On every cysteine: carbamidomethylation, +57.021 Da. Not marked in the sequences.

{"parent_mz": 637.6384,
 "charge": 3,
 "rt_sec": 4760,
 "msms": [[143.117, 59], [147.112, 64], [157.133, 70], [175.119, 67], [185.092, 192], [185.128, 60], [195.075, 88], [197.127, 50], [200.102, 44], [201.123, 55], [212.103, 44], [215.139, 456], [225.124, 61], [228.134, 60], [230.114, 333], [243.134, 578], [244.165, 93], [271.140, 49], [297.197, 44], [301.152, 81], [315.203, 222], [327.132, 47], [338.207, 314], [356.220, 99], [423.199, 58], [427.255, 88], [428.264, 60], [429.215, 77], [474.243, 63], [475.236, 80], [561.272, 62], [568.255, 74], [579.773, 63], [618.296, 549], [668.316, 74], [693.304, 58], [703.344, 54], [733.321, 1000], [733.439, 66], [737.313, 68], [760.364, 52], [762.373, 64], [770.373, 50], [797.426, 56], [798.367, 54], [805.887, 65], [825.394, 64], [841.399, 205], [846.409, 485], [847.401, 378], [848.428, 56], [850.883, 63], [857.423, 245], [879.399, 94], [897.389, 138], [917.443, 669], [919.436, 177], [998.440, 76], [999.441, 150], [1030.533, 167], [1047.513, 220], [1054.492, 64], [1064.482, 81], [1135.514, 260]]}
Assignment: no reliable match

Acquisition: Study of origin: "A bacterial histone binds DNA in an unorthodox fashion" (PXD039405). Sample conditions: organism: Bdellovibrio bacteriovorus; material: cells; extract: whole cell extract; method: Q Exactive, HCD, 120 min gradient. Digestion: trypsin. The data were collected using HCD fragmentation.